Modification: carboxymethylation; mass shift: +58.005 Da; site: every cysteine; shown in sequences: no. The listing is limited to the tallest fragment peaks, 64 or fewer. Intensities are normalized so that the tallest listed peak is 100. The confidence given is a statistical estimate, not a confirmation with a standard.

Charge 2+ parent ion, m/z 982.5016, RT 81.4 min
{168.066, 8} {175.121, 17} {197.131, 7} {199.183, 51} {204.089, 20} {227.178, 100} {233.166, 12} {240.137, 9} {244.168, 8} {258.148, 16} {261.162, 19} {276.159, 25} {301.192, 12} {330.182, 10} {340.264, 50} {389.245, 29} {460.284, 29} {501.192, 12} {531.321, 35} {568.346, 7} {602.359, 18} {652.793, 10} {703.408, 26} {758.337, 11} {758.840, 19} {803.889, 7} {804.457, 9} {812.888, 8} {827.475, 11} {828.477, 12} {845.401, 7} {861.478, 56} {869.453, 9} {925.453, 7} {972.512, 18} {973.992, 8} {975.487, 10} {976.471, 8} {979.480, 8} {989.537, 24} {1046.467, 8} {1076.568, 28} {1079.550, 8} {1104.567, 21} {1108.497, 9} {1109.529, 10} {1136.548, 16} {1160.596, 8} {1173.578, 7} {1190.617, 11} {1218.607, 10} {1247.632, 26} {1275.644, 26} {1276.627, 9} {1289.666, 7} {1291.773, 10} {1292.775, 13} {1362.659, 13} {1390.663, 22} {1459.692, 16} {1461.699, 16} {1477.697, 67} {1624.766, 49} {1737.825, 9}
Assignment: LLLFS[Formyl]DGNSQGTTAAAIEK (prob. 50%) / LLLFSDGNS[Formyl]QGTTAAAIEK (prob. 35%)
Precursor neutral mass: 1962.989 Da
Peaks accounted for, assuming the first: {"276.159": "y2", "389.245": "y3", "460.284": "y4", "531.321": "y5", "703.408": "y7", "804.457": "y8", "861.478": "y9", "989.537": "y10", "1076.568": "y11", "1190.617": "y12", "1247.632": "y13", "1477.697": "y15", "1624.766": "y16", "812.888": "y16++", "227.178": "b2", "340.264": "b3", "602.359": "b5", "975.487": "b9", "1362.659": "b13", "258.148": "y2-H2O", "972.512": "y10-NH3", "1173.578": "y12-NH3", "1459.692": "y15-H2O", "803.889": "y16-H2O++", "199.183": "a2", "973.992": "precursor-NH3++", "233.166": "internal LF-CO", "261.162": "internal LF"}

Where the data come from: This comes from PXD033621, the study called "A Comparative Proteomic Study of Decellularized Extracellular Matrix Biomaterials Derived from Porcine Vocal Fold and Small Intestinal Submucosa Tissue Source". Sample origin: Sus scrofa. Sample conditions: material: small intestinal submucosa; treatment: decellularized (commercial). Protease for the digest: trypsin. Tandem mass spectra were obtained on Orbitrap Fusion.